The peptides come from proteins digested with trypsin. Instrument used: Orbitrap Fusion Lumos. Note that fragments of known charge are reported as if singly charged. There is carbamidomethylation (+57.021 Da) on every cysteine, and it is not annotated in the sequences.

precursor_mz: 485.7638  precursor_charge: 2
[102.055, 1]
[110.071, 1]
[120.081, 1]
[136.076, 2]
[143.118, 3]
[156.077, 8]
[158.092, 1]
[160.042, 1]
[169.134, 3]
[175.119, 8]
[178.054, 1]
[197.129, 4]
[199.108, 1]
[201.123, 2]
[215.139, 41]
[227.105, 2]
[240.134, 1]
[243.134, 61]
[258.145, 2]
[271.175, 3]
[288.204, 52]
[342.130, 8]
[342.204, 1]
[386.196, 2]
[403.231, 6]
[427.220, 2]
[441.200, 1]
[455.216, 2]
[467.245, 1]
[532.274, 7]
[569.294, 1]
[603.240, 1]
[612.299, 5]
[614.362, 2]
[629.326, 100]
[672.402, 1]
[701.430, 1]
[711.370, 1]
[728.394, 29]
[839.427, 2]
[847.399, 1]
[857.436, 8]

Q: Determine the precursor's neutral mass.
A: By the relation M = (m/z − 1.00728) × 2, M is 969.513 Da.

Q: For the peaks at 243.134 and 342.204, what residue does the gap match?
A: The peaks are 99.070 apart, matching valine (V) with residue mass 99.068.

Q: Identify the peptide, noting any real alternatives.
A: LEVPEDLR, 99%

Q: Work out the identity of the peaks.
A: 175.119 y1+ | 288.204 y2+ | 403.231 y3+ | 532.274 y4+ | 629.326 y5+ | 728.394 y6+ | 857.436 y7+ | 243.134 b2+ | 342.204 b3+ | 158.092 y1-NH3+ | 271.175 y2-NH3+ | 612.299 y5-NH3+ | 711.370 y6-NH3+ | 839.427 y7-H2O+ | 215.139 a2+ | 169.134 internal VP-CO | 197.129 internal VP | 199.108 internal PE-CO | 227.105 internal PE | 342.130 internal PED | 441.200 internal VPED | 455.216 internal EVPE | 102.055 immonium E

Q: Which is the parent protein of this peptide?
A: Fragile X messenger ribonucleoprotein 1 (Fmr1, P35922), residues 131 to 138 (not unique: other genes encoding it, 1).

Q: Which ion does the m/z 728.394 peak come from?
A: Peak m/z 728.394 -> y6+: the last 6 residues (VPEDLR), charge 1+.

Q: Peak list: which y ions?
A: y1, y2, y3, y4, y5, y6 and y7.

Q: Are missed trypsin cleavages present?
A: No, none.